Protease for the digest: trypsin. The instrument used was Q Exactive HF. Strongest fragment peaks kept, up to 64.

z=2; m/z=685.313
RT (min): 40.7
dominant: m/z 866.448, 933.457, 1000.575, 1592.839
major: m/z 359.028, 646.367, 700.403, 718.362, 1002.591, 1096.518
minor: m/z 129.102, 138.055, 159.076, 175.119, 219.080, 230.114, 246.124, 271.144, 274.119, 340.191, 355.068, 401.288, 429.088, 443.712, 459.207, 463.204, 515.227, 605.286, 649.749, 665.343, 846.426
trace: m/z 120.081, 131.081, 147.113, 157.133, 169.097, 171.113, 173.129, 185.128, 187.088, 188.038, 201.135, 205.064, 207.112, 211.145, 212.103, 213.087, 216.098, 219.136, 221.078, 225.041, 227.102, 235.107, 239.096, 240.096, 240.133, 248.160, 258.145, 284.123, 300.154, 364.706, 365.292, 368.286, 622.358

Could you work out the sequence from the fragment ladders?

The neutral mass calculated from the precursor m/z 685.313 and charge 2+ is 1368.611 Da.

y series, read from the C-terminus, beginning at water plus a proton (19.018):
y1 175.119: +156.101 = R
y3 463.204: +288.085 = a gap that may be C(+57.02) + Q (this step gives no order)
y5 605.286: +142.082 = maybe A + A
y6 718.362: +113.076 = L/I
y7 846.426: +128.064 = Q
y8 933.457: +87.031 = S
y9 1096.518: +163.061 = Y
Whole peptide (MH+) minus the last y ion: 273.10 = a gap that may be C(+57.02) + L/I, or S + W (this step gives no order)

Putting the steps together: <gap 273.10>YSQL<gap 142.082><gap 288.085>R. This is not a full sequence. L is written for L/I.

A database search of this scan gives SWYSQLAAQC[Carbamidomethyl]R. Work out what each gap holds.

273.10: SW, 273.111 by calculation
142.082: AA, 142.074 by calculation
288.085: QC[Carbamidomethyl], 288.089 by calculation
Its calculated mass is 1368.624 Da, and the precursor gives 1368.611.

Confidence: very likely
Peak identities:
| m/z | ion |
|---|---|
| 175.119 | y1 |
| 463.204 | y3 |
| 605.286 | y5 |
| 718.362 | y6 |
| 846.426 | y7 |
| 933.457 | y8 |
| 1096.518 | y9 |
| 274.119 | b2 |
| 246.124 | a2 |